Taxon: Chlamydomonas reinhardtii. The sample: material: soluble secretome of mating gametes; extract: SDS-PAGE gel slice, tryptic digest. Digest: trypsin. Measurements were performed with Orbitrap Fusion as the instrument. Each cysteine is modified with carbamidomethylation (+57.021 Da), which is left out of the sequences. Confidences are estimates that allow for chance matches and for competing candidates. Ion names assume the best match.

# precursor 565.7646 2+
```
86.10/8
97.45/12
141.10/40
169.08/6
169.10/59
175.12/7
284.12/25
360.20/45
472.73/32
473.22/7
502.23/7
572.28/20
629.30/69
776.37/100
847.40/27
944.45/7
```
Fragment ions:
* 141.10 = internal PA-CO
* 169.10 = internal PA
* 175.12 = y1
* 284.12 = b3
* 360.20 = y3
* 472.73 = y9²⁺
* 572.28 = y5
* 629.30 = y6
* 776.37 = y7
* 847.40 = y8
* 944.45 = y9
Putative peptide: ADPAFGPDGQR 99%
Theoretical neutral mass: 1129.5152 Da; Precursor mass error: -0.5 ppm; Species: Chlamydomonas reinhardtii